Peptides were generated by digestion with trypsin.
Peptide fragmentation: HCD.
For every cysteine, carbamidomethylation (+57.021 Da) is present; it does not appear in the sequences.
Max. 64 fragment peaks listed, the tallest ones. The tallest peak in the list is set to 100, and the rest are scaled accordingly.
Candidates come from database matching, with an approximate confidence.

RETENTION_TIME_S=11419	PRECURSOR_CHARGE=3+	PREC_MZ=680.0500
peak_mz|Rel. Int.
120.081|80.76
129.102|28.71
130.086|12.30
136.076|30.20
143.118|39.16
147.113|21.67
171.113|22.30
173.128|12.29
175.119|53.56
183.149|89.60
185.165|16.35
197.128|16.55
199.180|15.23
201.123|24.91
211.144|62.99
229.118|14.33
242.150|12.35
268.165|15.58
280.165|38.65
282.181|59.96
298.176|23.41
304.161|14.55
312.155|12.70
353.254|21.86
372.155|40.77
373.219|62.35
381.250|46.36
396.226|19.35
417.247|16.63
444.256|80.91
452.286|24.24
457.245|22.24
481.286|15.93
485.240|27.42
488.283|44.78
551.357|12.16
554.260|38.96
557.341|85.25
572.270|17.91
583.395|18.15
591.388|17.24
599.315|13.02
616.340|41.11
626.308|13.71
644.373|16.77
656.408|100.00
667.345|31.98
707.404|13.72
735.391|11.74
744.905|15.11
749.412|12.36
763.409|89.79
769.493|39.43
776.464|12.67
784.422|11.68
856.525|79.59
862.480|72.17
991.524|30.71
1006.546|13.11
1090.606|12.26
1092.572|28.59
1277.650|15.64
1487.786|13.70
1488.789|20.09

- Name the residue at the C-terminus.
  It is arginine (R).

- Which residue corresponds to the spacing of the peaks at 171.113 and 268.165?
  Taking the difference yields 97.052, in agreement with proline (P), residue mass 97.053.

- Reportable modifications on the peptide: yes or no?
  Yes: deamidation on Q18.

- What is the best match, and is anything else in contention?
  AVPLAVPLGQTEVFQALQ(deam)R
Confidence in the match: 0.99

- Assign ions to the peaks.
  120.081 (imm(F)), 143.118 (a2), 171.113 (b2), 175.119 (y1), 268.165 (b3), 282.181 (int(PLA)), 304.161 (y2), 353.254 (a4), 381.250 (b4), 396.226 (int(PLGQ)), 417.247 (y3), 452.286 (b5), 488.283 (y4), 551.357 (b6), 591.388 (int(PLAVPL)), 599.315 (y5-NH3), 616.340 (y5), 735.391 (y13-H2O^2), 763.409 (y6), 862.480 (y7), 991.524 (y8), 1092.572 (y9), 1277.650 (y11), 1487.786 (y13), 1488.789 (y13 M+1)

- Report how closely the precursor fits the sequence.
  The error is +1.1 ppm relative to the theoretical m/z of 680.0492.

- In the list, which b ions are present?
  b2, b3, b4, b5 and b6.

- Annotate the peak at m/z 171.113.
  Ion b2 is the peak at m/z 171.113: the first 2 residues (AV), charge 1+.

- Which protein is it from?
  THO complex subunit 6 (THOC6, Q86W42), residues 4 to 22.